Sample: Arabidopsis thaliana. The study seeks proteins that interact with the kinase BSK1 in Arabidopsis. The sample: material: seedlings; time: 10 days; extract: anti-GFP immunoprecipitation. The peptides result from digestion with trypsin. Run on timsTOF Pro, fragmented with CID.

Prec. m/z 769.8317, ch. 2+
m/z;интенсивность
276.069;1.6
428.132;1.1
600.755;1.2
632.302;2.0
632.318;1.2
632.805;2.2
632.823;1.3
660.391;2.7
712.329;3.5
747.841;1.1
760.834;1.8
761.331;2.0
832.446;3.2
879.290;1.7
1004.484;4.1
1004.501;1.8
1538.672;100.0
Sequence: DC[Carbamidomethyl]TSAGN[Deamidated]GDQRGATK - 85%; something unlisted - 15%
Precursor error: +4.0 ppm; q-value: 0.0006; Neutral mass: 1537.649 Da
Identified fragments: {"y6": 660.391, "y8": 832.446, "y10": 1004.484, "y13^2": 632.302, "y14^2": 712.329, "b2": 276.069, "b9": 879.290, "p-18^2": 760.834, "p-17^2": 761.331, "p": 1538.672, "y13^2+i": 632.805}